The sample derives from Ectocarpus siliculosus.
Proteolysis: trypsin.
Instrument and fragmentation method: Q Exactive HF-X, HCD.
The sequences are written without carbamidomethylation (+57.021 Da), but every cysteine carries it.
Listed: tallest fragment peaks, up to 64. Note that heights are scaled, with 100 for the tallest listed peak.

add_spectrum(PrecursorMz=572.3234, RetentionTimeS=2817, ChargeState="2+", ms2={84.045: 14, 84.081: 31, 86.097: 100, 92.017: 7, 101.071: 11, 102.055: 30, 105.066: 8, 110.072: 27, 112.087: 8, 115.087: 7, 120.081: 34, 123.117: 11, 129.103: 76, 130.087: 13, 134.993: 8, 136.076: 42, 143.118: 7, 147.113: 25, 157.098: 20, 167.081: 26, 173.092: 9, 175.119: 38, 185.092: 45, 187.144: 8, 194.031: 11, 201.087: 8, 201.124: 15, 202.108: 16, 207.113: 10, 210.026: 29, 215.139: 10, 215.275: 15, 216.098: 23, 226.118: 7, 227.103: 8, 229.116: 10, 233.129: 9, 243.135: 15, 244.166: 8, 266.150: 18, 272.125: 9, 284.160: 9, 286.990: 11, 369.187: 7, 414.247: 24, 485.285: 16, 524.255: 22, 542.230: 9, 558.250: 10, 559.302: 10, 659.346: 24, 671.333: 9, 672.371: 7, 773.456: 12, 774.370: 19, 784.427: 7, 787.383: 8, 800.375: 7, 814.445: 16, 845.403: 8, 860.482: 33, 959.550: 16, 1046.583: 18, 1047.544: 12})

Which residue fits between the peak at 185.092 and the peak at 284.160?
It works out to 99.068, which fits valine (V) (residue mass 99.068).

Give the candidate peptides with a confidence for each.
{"PSVSSLANQIK": "99%"}

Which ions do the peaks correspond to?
[(84.045, "immonium Q-NH3"), (84.081, "immonium K-NH3"), (86.097, "immonium L/I"), (101.071, "immonium Q"), (129.103, "y1-H2O"), (130.087, "y1-NH3"), (147.113, "y1"), (157.098, "a2"), (167.081, "b2-H2O"), (185.092, "b2"), (266.150, "b3-H2O"), (284.160, "b3"), (773.456, "y7"), (860.482, "y8"), (959.550, "y9"), (1046.583, "y10")]

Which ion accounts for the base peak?
That peak, m/z 86.097, is immonium L/I: the immonium ion of leucine or isoleucine.

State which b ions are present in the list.
b2 and b3.